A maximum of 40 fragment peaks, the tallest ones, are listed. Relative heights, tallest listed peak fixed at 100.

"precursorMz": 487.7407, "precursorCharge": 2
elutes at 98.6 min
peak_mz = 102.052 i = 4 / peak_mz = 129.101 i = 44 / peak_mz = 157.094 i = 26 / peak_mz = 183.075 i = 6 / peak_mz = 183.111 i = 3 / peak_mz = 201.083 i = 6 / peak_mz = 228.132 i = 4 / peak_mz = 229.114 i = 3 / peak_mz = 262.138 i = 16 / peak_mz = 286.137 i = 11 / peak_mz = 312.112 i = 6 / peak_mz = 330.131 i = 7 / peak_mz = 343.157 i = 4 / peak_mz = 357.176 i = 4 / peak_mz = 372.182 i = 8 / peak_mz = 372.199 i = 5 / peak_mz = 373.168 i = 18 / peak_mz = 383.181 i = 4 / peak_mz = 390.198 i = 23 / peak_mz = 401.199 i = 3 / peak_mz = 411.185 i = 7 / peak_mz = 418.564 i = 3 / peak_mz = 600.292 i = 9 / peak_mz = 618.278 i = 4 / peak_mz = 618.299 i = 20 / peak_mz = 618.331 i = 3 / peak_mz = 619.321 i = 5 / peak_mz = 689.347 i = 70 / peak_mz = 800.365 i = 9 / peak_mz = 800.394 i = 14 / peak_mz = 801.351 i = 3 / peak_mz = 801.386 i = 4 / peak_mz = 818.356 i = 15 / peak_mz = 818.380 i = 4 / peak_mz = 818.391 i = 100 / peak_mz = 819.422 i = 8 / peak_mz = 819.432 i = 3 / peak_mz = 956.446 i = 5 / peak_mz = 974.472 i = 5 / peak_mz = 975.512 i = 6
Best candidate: GVEAEVQDK
Confidence: 99%
PTMs: none
Error: -4.9 ppm
Explained intensity: 74%
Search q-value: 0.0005
Protein: Plasminogen-binding protein PgbB (pgbB, O25534)
Residues: 120-128
Measured neutral mass: 973.467 Da
Peak labels:
mz,ion
129.101,a2
157.094,b2
228.132,int(VQ)
262.138,y2
286.137,b3
343.157,int(VQD)
357.176,b4
372.182,y3-H2O
373.168,y3-NH3
390.198,y3
600.292,y5-H2O
618.299,y5
689.347,y6
800.365,y7-H2O
801.351,y7-NH3
818.391,y7
974.472,precursor

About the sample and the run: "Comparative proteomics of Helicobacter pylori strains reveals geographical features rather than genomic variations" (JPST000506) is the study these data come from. Digested with trypsin.